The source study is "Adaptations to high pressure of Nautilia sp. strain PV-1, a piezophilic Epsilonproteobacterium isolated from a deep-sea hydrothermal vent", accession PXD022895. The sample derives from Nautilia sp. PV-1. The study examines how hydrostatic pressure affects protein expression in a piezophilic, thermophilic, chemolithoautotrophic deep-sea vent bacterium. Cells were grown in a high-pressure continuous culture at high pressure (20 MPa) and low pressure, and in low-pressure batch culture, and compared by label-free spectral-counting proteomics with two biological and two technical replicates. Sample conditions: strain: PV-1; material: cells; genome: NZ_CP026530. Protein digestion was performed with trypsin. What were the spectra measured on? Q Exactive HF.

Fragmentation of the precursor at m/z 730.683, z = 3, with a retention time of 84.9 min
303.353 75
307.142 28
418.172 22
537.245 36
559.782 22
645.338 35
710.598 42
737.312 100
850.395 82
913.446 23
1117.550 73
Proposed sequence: KGMNTIGPNC[Carbamidomethyl]PGIITAEEC[Carbamidomethyl]K (probable, 90%)
Modified residues: carbamidomethylation on C10 and carbamidomethylation on C19 | Elemental formula: C90H152N26O31S3 | Intensity explained: 74% | Bond coverage: 6 of 19 | Protein: Succinate--CoA ligase [ADP-forming] subunit alpha (sucD, B9L5I5) | Neutral mass: 2189.027 Da
Fragment assignments: 307.142 y2, 418.172 y3-H2O, 537.245 b10++, 645.338 b6, 737.312 y6, 850.395 y7, 913.446 b9, 1117.550 y10